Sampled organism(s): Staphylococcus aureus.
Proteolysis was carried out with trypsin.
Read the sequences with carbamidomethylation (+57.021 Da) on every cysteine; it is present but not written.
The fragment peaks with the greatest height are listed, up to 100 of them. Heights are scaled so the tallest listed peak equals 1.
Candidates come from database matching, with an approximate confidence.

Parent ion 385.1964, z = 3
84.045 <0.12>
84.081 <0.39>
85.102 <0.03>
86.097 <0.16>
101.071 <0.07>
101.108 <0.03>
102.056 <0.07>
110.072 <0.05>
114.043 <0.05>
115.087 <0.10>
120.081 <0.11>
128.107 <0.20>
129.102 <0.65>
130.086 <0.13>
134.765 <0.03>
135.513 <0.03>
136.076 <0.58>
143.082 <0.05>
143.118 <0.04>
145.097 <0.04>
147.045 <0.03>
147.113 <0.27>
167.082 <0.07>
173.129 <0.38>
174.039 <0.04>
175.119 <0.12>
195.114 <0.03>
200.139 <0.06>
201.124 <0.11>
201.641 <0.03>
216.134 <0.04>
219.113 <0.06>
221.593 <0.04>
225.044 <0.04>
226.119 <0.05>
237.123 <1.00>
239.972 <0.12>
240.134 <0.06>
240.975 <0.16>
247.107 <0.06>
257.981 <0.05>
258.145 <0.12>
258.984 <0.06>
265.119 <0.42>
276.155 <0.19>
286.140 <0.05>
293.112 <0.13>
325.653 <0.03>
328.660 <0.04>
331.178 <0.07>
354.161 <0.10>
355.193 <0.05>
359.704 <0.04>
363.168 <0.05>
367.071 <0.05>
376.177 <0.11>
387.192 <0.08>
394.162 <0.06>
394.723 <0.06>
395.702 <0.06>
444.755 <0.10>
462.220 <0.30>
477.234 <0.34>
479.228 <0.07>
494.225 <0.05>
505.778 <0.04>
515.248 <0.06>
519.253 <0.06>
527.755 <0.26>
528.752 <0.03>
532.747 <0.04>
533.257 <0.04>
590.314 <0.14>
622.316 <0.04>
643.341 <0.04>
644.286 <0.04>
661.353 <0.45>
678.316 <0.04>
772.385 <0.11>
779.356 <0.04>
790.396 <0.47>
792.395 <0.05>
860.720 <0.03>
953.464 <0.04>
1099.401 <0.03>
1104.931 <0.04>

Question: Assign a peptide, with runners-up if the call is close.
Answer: VTYEAKGEEK
Match confidence: 0.99

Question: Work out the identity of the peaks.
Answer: E-H2O immonium = 84.045, K-NH3 immonium = 84.081, K immonium = 101.108, E immonium = 102.056, y1-H2O+ = 129.102, y1-NH3+ = 130.086, Y immonium = 136.076, y1+ = 147.113, a2+ = 173.129, AK internal = 200.139, b2+ = 201.124, TY-CO internal = 237.123, TY-H2O internal = 247.107, y2-H2O+ = 258.145, TY internal = 265.119, y2+ = 276.155, YE internal = 293.112, y6++ = 331.178, y3-H2O+ = 387.192, TYE internal = 394.162, y7++ = 395.702, y4+ = 462.220, y8++ = 477.234, y9++ = 527.755, y5+ = 590.314, y6-H2O+ = 643.341, y6+ = 661.353, y7-H2O+ = 772.385, y7+ = 790.396, y8+ = 953.464

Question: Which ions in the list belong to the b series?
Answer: b2.

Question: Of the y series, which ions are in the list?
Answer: y1, y2, y4, y5, y6, y7, y8 and y9.

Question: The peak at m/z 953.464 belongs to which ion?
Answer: The annotation at m/z 953.464 is y8+, which stands for the last 8 residues (YEAKGEEK), charge 1+.

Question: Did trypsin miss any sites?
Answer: Yes; the enzyme missed 1, after K6.